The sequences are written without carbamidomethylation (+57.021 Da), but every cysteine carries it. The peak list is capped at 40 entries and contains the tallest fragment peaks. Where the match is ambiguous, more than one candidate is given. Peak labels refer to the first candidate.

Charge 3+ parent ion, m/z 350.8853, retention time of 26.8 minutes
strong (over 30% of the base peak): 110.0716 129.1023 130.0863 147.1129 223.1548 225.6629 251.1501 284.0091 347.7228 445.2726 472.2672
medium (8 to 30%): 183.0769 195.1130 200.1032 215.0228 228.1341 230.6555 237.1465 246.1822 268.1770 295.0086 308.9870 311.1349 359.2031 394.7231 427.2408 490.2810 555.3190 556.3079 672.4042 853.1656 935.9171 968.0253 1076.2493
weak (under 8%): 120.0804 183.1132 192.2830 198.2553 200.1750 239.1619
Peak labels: 147.1129 -> y1 +K; 246.1822 -> y2 +V; 445.2726 -> y4 +AQ; 672.4042 -> y6 +VQ; 251.1501 -> b2 +HI; 129.1023 -> y1-H2O; 130.0863 -> y1-NH3; 556.3079 -> y5-NH3; 230.6555 -> b4-H2O²⁺; 394.7231 -> b7-NH3²⁺; 223.1548 -> a2; 200.1032 -> int QA; 228.1341 -> int VQ; 110.0716 -> imm H
Suggested sequence: HIKVQAQVK
Estimated probability: 0.99
Next best: n/a
Calculated mass: 1049.6346 Da; Precursor error: -0.5 ppm; Cleavages seen: 5 of 8; Taxon: Homo sapiens; Neutral mass: 1049.634 Da; Stretches of unproven order: H1-I2, V4-Q5, A6-Q7

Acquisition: Source species: Homo sapiens. Digestion: trypsin. Precursor fragmentation: HCD.